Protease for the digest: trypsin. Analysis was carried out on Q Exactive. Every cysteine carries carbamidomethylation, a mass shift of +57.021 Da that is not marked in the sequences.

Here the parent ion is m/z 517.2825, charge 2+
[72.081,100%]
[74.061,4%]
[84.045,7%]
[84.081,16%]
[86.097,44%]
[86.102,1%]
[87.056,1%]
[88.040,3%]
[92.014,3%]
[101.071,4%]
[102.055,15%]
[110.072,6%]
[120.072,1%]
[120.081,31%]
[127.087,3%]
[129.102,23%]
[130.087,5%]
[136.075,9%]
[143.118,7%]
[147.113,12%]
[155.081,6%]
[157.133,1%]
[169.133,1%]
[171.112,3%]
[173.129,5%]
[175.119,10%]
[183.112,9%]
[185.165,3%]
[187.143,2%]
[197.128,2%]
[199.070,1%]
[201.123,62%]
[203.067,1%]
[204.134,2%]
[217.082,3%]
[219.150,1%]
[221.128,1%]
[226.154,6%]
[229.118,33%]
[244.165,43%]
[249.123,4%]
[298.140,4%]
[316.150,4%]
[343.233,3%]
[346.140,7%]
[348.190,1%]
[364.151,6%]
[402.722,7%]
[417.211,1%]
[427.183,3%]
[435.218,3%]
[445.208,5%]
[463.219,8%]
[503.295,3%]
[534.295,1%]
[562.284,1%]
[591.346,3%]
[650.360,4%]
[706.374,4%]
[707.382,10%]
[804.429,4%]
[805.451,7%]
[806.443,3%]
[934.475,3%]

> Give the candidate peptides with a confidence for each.
VEVDTFVPK - almost certain, 99%

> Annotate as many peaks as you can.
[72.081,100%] [immonium V]
[74.061,4%] [immonium T]
[84.045,7%] [immonium E-H2O]
[84.081,16%] [immonium K-NH3]
[86.097,44%] [unassigned]
[86.102,1%] [unassigned]
[87.056,1%] [unassigned]
[88.040,3%] [immonium D]
[92.014,3%] [unassigned]
[101.071,4%] [unassigned]
[102.055,15%] [immonium E]
[110.072,6%] [unassigned]
[120.072,1%] [unassigned]
[120.081,31%] [immonium F]
[127.087,3%] [unassigned]
[129.102,23%] [y1-H2O+]
[130.087,5%] [y1-NH3+]
[136.075,9%] [unassigned]
[143.118,7%] [unassigned]
[147.113,12%] [y1+]
[155.081,6%] [unassigned]
[157.133,1%] [unassigned]
[169.133,1%] [internal VP-CO]
[171.112,3%] [unassigned]
[173.129,5%] [unassigned]
[175.119,10%] [unassigned]
[183.112,9%] [unassigned]
[185.165,3%] [unassigned]
[187.143,2%] [unassigned]
[197.128,2%] [internal VP]
[199.070,1%] [internal DT-H2O]
[201.123,62%] [a2+]
[203.067,1%] [unassigned]
[204.134,2%] [unassigned]
[217.082,3%] [internal DT]
[219.150,1%] [unassigned]
[221.128,1%] [internal TF-CO]
[226.154,6%] [y2-H2O+]
[229.118,33%] [b2+]
[244.165,43%] [y2+]
[249.123,4%] [internal TF]
[298.140,4%] [internal VDT-H2O]
[316.150,4%] [internal VDT]
[343.233,3%] [y3+]
[346.140,7%] [internal DTF-H2O]
[348.190,1%] [internal TFV]
[364.151,6%] [internal DTF]
[402.722,7%] [unassigned]
[417.211,1%] [unassigned]
[427.183,3%] [unassigned]
[435.218,3%] [unassigned]
[445.208,5%] [unassigned]
[463.219,8%] [internal VDTF]
[503.295,3%] [unassigned]
[534.295,1%] [unassigned]
[562.284,1%] [unassigned]
[591.346,3%] [y5+]
[650.360,4%] [unassigned]
[706.374,4%] [y6+]
[707.382,10%] [unassigned]
[804.429,4%] [unassigned]
[805.451,7%] [y7+]
[806.443,3%] [unassigned]
[934.475,3%] [unassigned]